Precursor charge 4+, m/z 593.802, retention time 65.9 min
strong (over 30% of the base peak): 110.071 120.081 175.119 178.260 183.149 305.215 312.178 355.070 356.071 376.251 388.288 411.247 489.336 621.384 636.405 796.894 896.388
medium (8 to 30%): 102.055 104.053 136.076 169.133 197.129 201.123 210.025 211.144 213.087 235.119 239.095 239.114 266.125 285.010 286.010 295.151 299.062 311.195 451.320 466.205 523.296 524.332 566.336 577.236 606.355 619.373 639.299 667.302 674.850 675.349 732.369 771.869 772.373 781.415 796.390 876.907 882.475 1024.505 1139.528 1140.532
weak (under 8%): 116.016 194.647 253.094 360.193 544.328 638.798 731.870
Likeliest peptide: [TMTpro]-ALFMDITHDNEC[Carbamidomethyl]PIVHR
Certainty: 0.99
PTMs: a TMTpro tag on the N-terminus and carbamidomethylation on C12
Chemical formula: C97[13C]7H163N27[15N]2O30S2
Calculated mass: 2371.1738 Da
Explained intensity: 55%
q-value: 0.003
Protein: Glycogen debranching enzyme (Agl, F8VPN4)
Taxon: Mus musculus
Measured neutral mass: 2371.179 Da
Residues whose order the peaks leave open: M4-D5, I6-T7
Peaks accounted for:
102.055 immonium E
104.053 immonium M
110.071 immonium H
120.081 immonium F
175.119 y1
183.149 int(PI-28)
211.144 int(PI)
239.114 int(TH)
253.094 int(HD)
295.151 y2-17
305.215 cleaved tag
311.195 y5(2+)
312.178 y2
376.251 b1
411.247 y3
489.336 b2
524.332 y4
621.384 y5
636.405 b3
638.798 y10(2+)
674.850 b9(2+)
675.349 b9(2+) M+1
731.870 b10(2+)
781.415 y6
796.390 b11(2+)
882.475 b5
1024.505 y8
1139.528 y9
1140.532 y9 M+1

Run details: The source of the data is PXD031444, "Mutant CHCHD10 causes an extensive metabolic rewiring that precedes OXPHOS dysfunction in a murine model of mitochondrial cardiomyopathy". The sample is from Mus musculus. Sample details: material: heart. The digest was prepared with trypsin. Tandem mass spectra were obtained on Orbitrap Fusion Lumos by means of HCD fragmentation.